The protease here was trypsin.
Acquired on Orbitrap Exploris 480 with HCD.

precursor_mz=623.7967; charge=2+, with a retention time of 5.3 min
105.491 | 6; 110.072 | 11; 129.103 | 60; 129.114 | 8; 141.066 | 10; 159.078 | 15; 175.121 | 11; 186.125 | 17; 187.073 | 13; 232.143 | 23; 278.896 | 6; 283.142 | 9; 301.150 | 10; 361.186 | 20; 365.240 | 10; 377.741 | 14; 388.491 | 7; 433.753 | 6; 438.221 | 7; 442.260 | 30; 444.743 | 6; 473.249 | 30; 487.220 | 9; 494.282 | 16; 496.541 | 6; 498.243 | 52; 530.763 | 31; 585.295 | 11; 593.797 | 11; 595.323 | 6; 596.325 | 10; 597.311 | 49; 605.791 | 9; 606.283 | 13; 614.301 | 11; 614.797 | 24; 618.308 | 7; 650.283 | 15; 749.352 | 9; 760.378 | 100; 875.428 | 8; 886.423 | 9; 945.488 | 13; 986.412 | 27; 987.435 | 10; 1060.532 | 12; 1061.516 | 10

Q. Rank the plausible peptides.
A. {"GEDGKYVHEGR": 0.99}

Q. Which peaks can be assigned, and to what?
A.
m/z 110.072: immonium H
m/z 129.114: immonium R
m/z 159.078: a(2)
m/z 175.121: y(1)
m/z 186.125: internal GK
m/z 187.073: b(2)
m/z 232.143: y(2)
m/z 301.150: internal DGK
m/z 361.186: y(3)
m/z 444.743: y(7)^2
m/z 473.249: y(8)^2
m/z 487.220: b(5)
m/z 498.243: y(4)
m/z 530.763: y(9)^2
m/z 597.311: y(5)
m/z 614.797: parent-H2O^2
m/z 650.283: b(6)
m/z 749.352: b(7)
m/z 760.378: y(6)
m/z 886.423: b(8)
m/z 945.488: y(8)
m/z 1060.532: y(9)

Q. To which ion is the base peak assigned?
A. m/z 760.378 corresponds to y(6), i.e. the last 6 residues (YVHEGR), charge 1+.

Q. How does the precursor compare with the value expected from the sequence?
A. Expected m/z 623.7942; deviation +4.0 ppm.